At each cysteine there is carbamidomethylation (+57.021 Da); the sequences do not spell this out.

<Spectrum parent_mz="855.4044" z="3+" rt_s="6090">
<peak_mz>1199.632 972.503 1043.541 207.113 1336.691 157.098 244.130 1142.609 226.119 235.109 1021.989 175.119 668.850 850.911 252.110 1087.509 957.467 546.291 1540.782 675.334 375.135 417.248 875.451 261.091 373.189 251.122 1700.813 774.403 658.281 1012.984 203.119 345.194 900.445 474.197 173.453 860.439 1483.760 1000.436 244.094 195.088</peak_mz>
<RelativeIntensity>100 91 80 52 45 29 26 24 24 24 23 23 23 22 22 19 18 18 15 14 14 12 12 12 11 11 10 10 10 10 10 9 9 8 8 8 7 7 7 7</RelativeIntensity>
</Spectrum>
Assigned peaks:
mz,ion
1199.632,y11+
972.503,y8+
1043.541,y9+
207.113,int. SF-CO
1336.691,y12+
157.098,b2+
244.130,b3+
1142.609,y10+
226.119,b3-H2O+
235.109,int. SF
1021.989,y18++
175.119,y1+
668.850,y12++
850.911,y15++
1087.509,y19++
957.467,y17++
546.291,y4+
1540.782,y14+
675.334,y5+
375.135,int. MEN
417.248,y3+
875.451,y7+
261.091,int. ME
373.189,b4-H2O+
1700.813,y15+
774.403,y6+
1012.984,y18-H2O++
900.445,y16++
1483.760,y13+
244.094,int. EN
195.088,int. HG
Rank 1: GVSFMENVCGFHGVAPTVEELER, confident
Modifications: only the fixed ones; Theoretical neutral mass: 2563.1835 Da; Matched intensity: 90%; Bonds covered: 20 of 22; Taxon: Fusobacterium nucleatum; Measured neutral mass: 2563.191 Da; Order taken from the database: G1-V2, L21-E22

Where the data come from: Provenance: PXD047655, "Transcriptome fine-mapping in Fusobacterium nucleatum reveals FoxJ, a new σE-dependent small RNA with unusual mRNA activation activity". The material is from Fusobacterium nucleatum subsp. nucleatum ATCC 23726. Conditions of this sample: strain: ATCC 23726; material: cells; genome: NZ_CP028109.1. Cleaved with trypsin. Mass spectrometer Orbitrap Fusion, fragmentation HCD.